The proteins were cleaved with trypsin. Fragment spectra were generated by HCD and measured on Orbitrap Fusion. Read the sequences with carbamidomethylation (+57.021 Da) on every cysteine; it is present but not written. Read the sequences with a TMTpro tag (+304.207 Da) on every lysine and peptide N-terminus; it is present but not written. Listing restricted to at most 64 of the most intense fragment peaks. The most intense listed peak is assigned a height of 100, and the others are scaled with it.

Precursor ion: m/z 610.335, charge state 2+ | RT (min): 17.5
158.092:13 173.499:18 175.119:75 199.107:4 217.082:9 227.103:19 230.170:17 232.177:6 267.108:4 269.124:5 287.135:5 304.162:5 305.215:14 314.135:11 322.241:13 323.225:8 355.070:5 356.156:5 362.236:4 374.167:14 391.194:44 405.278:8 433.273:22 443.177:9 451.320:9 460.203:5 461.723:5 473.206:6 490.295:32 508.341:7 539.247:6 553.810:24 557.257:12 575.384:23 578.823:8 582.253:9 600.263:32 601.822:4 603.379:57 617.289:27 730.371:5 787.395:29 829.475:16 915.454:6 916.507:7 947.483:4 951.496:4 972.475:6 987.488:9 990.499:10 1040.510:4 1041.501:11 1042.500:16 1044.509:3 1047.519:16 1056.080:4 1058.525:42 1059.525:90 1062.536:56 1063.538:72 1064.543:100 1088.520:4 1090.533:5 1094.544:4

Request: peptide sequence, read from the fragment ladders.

For precursor m/z 610.335 and charge 2+: neutral mass 1218.655 Da.

Starting from water plus a proton (19.018), the y series reads from the C-terminus:
y1 175.119: +156.101 = R
y2 304.162: +129.043 = E
y3 391.194: +87.032 = S
y5 617.289: +226.095 = a gap (could be E + P, in either order)
y6 730.371: +113.082 = L/I
y7 787.395: +57.024 = G
Delta (MH+ - last y): 432.27 = Q with the terminal +304.21

b-ion series, N-terminus onward, starting at 1.007 (a proton):
b1 433.273: +432.266 = Q with the terminal +304.21
b2 490.295: +57.022 = G
b3 603.379: +113.084 = L/I
b5 829.475: +226.096 = a gap (could be E + P, in either order)
b6 916.507: +87.032 = S
Remaining mass between the last b ion and MH+ - H2O: 285.15 = a gap (could be E + R, or V + W, in either order)

So far the sequence reads QGL[gap 226.096]SER, with masses in place of the unread parts. Any L could be I.

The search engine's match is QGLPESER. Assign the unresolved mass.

226.096: PE, 226.095 by calculation
Its calculated mass is 1218.653 Da, and the precursor gives 1218.655.

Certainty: very high
Peak assignments: y1 (175.119) | y2 (304.162) | y3 (391.194) | y5 (617.289) | y6 (730.371) | y7 (787.395) | b1 (433.273) | b2 (490.295) | b3 (603.379) | b5 (829.475) | b6 (916.507) | y1-NH3 (158.092) | y2-NH3 (287.135) | y3-NH3 (374.167) | y5-NH3 (600.263) | a1 (405.278) | a3 (575.384) | prec-NH3++ (601.822) | int PES (314.135) | int PESE (443.177) | tag ion (305.215)